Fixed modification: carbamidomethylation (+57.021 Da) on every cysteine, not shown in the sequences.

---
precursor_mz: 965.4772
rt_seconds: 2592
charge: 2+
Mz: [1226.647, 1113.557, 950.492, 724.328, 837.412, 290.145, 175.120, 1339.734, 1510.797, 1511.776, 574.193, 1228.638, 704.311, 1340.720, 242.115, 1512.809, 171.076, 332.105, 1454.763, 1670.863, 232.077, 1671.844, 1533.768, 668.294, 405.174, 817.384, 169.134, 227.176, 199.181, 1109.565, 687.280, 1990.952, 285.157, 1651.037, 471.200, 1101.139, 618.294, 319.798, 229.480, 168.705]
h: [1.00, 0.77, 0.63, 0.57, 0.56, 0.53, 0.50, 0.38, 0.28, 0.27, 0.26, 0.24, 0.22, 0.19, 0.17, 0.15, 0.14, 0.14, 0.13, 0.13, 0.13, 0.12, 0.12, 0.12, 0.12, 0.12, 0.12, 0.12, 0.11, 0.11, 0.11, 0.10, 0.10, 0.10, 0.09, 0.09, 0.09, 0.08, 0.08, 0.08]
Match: STACGNILYILGYVDDR
Confidence: very high
Mods: only the fixed ones | Chemical formula: C84H132N22O28S | Explained intensity: 74% | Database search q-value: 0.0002 | Precursor neutral mass: 1928.940 Da
Peak identities: 171.08 [b2-H2O+], 175.12 [y1+], 199.18 [internal IL-CO], 227.18 [internal IL], 232.08 [internal AC], 242.12 [b3-H2O+], 285.16 [internal GNI], 290.15 [y2+], 332.11 [internal CGN], 405.17 [y3+], 574.19 [b6-NH3+], 687.28 [b7-NH3+], 704.31 [b7+], 724.33 [y6+], 817.38 [b8+], 837.41 [y7+], 950.49 [y8+], 1113.56 [y9+], 1226.65 [y10+], 1339.73 [y11+], 1510.80 [y13+]

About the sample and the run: Experimental condition: organism: Plasmodium falciparum; strain: NF54; extract: streptavidin pull-down of biotinylated proteins; method: nanoLC-MS/MS Orbitrap Exploris 480 DDA positive mode. Digestion enzyme: trypsin. The spectra were recorded with HCD fragmentation.